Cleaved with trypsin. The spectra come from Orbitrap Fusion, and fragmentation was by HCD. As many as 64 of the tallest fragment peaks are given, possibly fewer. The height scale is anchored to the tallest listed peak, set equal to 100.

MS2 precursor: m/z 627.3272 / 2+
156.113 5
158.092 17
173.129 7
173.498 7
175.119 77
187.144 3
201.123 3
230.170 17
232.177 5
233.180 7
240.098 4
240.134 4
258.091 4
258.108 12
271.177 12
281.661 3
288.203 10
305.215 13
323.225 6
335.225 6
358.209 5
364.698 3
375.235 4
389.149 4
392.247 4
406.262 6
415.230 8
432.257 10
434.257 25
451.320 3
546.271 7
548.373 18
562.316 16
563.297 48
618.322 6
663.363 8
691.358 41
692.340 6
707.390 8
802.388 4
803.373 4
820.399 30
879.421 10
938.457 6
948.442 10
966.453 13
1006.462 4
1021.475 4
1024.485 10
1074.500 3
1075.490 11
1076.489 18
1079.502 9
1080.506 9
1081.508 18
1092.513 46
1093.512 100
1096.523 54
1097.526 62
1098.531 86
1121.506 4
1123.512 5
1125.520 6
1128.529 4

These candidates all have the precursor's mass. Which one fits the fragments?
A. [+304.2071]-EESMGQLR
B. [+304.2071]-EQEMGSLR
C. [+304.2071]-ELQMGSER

Pick B, [+304.2071]-EQEMGSLR. Looking at matched b and y ions, we get 7 for A, 12 for B and 3 for C.

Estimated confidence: 0.99
What each peak is:
mz,ion
158.092,y1-NH3
175.119,y1
271.177,y2-NH3
288.203,y2
305.215,whole tag
358.209,y3-NH3
375.235,y3
389.149,int QEM
406.262,a1
415.230,y4-NH3
432.257,y4
434.257,b1
546.271,y5-NH3
562.316,b2
563.297,y5
618.322,prec-H2O 2+
663.363,a3
691.358,b3
692.340,y6
802.388,y7-H2O
803.373,y7-NH3
820.399,y7
879.421,b5
938.457,a6
948.442,b6-H2O
966.453,b6